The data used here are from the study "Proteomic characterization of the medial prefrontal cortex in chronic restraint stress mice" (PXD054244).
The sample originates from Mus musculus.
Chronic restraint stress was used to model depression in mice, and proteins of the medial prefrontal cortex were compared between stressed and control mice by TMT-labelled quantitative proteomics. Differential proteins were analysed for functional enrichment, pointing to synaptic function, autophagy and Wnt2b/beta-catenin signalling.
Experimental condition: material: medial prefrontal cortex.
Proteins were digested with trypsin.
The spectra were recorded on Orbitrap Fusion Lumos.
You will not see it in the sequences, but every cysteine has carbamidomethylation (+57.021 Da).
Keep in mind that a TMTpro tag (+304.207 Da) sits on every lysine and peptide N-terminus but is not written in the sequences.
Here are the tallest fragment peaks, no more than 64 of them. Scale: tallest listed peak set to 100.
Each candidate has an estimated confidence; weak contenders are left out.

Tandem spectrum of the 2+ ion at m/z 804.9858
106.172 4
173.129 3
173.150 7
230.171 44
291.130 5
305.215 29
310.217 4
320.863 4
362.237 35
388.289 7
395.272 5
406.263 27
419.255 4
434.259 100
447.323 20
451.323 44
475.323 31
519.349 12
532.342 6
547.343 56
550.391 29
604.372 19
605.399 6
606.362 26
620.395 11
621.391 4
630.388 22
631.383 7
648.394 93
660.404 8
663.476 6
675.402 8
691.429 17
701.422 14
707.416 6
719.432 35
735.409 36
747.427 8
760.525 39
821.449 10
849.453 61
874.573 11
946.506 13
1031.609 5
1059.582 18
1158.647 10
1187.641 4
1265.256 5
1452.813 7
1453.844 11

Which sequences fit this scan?
GIMENPIVK [99%]

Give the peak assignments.
b5 (849.453); y1 (451.323); y4 (760.525); b4 (735.409); b1 (362.237); b2 (475.323); whole tag (305.215); y2 (550.391); b3 (606.362); a2 (447.323); b7 (1059.582); b6 (946.506); y5 (874.573); b8 (1158.647); a4 (707.416); y3 (663.476); internal PIV (310.217)